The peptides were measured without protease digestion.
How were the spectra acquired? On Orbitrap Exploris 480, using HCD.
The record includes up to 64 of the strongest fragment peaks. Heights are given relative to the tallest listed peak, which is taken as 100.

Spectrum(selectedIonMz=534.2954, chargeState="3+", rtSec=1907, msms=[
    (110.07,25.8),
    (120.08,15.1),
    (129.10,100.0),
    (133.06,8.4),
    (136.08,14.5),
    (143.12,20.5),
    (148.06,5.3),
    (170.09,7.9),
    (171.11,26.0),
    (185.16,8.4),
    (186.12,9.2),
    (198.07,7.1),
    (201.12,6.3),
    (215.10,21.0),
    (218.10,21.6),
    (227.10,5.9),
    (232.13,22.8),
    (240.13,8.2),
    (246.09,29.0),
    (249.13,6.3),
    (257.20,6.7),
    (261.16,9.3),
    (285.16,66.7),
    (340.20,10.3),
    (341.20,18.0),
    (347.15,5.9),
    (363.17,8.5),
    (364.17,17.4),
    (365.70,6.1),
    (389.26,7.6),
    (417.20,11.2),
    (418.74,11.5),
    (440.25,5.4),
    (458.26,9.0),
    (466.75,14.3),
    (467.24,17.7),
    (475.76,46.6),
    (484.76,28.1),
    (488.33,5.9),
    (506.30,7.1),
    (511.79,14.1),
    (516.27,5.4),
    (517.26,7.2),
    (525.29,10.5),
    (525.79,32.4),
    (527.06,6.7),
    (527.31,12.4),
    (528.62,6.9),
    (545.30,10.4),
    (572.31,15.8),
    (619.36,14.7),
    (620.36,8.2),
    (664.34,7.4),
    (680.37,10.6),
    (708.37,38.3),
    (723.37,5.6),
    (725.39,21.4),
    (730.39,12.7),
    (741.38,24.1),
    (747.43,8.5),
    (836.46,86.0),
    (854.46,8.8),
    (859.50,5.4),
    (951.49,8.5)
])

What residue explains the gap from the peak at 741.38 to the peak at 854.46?
Peak-to-peak difference 113.08; matches leucine or isoleucine (L/I), residue mass 113.08.

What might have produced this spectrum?
1. KEVTPEGLQMVKKN	confident, 99%

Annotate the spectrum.
133.06 y1; 240.13 b2-H2O; 261.16 y2; 365.70 y6-NH3++; 389.26 y3; 418.74 b8-H2O++; 440.25 b4-H2O; 458.26 b4; 488.33 y4; 528.62 prec-NH3+++; 572.31 y10++; 619.36 y5; 723.37 b7-H2O; 730.39 y6-NH3; 741.38 b7; 747.43 y6; 836.46 b8-H2O; 854.46 b8

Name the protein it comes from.
Bifunctional phosphoribosylaminoimidazole carboxylase/phosphoribosylaminoimidazole succinocarboxamide synthetase (PAICS, P22234, Homo sapiens), residues 235 to 248.